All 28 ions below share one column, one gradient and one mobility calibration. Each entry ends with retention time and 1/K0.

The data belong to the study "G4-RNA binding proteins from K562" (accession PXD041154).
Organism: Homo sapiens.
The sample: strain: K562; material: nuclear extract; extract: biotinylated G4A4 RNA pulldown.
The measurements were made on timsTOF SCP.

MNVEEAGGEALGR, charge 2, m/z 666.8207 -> 1/K0 0.919, RT 20.9 min
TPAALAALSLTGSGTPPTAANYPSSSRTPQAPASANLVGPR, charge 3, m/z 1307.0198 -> 1/K0 1.148, RT 31.6 min
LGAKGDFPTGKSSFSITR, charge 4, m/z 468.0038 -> 1/K0 0.794, RT 20.2 min
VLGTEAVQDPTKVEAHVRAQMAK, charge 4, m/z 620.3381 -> 1/K0 0.864, RT 22.8 min
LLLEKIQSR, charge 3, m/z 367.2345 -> 1/K0 0.695, RT 18.9 min
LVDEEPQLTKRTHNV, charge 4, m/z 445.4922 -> 1/K0 0.756, RT 14.9 min
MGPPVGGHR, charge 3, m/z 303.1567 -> 1/K0 0.646, RT 9.3 min
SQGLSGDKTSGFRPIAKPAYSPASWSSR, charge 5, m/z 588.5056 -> 1/K0 0.861, RT 21.5 min
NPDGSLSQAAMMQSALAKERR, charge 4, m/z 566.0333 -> 1/K0 0.821, RT 23.2 min
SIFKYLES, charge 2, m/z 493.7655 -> 1/K0 0.820, RT 30.8 min
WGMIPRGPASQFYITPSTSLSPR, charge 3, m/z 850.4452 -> 1/K0 0.929, RT 34.2 min
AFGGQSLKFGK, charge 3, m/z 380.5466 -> 1/K0 0.725, RT 19.5 min
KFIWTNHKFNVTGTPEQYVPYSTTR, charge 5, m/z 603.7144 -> 1/K0 0.890, RT 27.0 min
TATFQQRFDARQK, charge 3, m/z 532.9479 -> 1/K0 0.781, RT 14.3 min
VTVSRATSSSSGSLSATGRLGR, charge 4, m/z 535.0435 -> 1/K0 0.840, RT 14.5 min
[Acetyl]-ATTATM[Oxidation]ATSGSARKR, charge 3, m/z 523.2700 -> 1/K0 0.781, RT 8.5 min
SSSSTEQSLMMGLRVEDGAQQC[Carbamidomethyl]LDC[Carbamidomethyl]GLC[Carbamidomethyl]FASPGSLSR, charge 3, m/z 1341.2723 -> 1/K0 1.141, RT 40.3 min
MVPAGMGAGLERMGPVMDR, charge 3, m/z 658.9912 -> 1/K0 0.855, RT 28.1 min
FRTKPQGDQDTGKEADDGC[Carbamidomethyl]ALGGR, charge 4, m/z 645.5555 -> 1/K0 0.887, RT 11.4 min
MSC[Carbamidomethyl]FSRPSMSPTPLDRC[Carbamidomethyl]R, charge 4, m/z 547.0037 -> 1/K0 0.835, RT 19.4 min
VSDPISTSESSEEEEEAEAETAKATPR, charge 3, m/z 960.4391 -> 1/K0 1.096, RT 23.0 min
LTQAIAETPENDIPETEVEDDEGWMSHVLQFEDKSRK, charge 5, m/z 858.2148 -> 1/K0 0.974, RT 37.8 min
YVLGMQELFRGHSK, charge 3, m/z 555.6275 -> 1/K0 0.805, RT 27.2 min
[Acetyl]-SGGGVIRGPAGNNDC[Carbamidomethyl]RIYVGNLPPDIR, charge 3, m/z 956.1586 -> 1/K0 1.050, RT 28.2 min
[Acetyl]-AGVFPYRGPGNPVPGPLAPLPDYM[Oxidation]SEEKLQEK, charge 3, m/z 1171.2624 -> 1/K0 1.090, RT 35.4 min
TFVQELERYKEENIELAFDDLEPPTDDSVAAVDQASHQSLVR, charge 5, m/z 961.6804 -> 1/K0 1.142, RT 42.0 min
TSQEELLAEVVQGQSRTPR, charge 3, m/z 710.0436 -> 1/K0 0.972, RT 30.2 min
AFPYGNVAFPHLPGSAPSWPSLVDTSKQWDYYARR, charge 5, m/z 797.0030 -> 1/K0 1.018, RT 41.0 min